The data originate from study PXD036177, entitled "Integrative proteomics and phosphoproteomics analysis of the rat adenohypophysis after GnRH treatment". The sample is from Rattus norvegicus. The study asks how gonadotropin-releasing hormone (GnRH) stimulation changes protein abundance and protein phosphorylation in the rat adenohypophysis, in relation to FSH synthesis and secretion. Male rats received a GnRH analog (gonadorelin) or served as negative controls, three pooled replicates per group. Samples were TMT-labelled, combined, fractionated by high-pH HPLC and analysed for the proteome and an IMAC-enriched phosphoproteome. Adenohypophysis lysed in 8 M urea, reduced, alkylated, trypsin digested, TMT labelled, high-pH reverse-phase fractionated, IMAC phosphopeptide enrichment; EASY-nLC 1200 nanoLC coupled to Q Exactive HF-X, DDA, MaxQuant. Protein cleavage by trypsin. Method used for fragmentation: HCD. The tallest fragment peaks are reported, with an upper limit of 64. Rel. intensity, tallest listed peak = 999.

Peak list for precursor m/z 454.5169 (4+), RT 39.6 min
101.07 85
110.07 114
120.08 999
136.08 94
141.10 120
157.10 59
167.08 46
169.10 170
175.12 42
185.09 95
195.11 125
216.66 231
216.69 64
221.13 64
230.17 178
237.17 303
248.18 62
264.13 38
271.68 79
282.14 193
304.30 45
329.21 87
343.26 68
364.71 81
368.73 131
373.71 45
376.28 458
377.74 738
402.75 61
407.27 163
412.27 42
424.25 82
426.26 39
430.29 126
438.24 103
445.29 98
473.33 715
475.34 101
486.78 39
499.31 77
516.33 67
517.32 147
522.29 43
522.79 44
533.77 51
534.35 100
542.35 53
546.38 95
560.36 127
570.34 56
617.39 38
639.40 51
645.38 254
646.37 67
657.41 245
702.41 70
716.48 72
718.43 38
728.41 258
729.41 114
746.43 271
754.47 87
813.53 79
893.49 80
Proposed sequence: [TMT6plex]-ISSQTFPAPPSPK[TMT6plex]
Conf.: 0.99
Competing matches: -
Modified residues: a TMT 6/10/11-plex tag on the N-terminus and a TMT 6/10/11-plex tag on K13 | Molecular formula: C78[13C]8H137N17[15N]2O23 | Mass error: +2.3 ppm | Share of listed intensity explained: 73% | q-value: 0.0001 | Protein: ATP synthase F(0) complex subunit 8 (Mt-atp8, P11608) | Location: 28-40 | Species: Rattus norvegicus | Neutral mass: 1814.038 Da | Stretches of unproven order: P7-A8
Ions assigned:
101.07 85 immonium Q
110.07 114 unassigned
120.08 999 immonium F
136.08 94 unassigned
141.10 120 internal-PA-CO
157.10 59 internal-PS-CO
167.08 46 internal-PS-H2O
169.10 170 internal-PA
175.12 42 unassigned
185.09 95 internal-PS
195.11 125 internal-PP
216.66 231 unassigned
216.69 64 unassigned
221.13 64 unassigned
230.17 178 tag ion
237.17 303 y(2)(2+)
248.18 62 unassigned
264.13 38 internal-PPS-H2O
271.68 79 y(3)-H2O(2+)
282.14 193 internal-PPS
304.30 45 unassigned
329.21 87 y(4)(2+)
343.26 68 b(1)
364.71 81 unassigned
368.73 131 y(5)-H2O(2+)
373.71 45 unassigned
376.28 458 y(1)
377.74 738 y(5)(2+)
402.75 61 unassigned
407.27 163 unassigned
412.27 42 b(2)-H2O
424.25 82 unassigned
426.26 39 unassigned
430.29 126 b(2)
438.24 103 unassigned
445.29 98 unassigned
473.33 715 y(2)
475.34 101 unassigned
486.78 39 unassigned
499.31 77 b(3)-H2O
516.33 67 unassigned
517.32 147 b(3)
522.29 43 unassigned
522.79 44 unassigned
533.77 51 unassigned
534.35 100 unassigned
542.35 53 y(3)-H2O
546.38 95 unassigned
560.36 127 y(3)
570.34 56 unassigned
617.39 38 a(4)
639.40 51 y(4)-H2O
645.38 254 b(4)
646.37 67 unassigned
657.41 245 y(4)
702.41 70 unassigned
716.48 72 unassigned
718.43 38 a(5)
728.41 258 b(5)-H2O
729.41 114 unassigned
746.43 271 b(5)
754.47 87 y(5)
813.53 79 unassigned
893.49 80 b(6)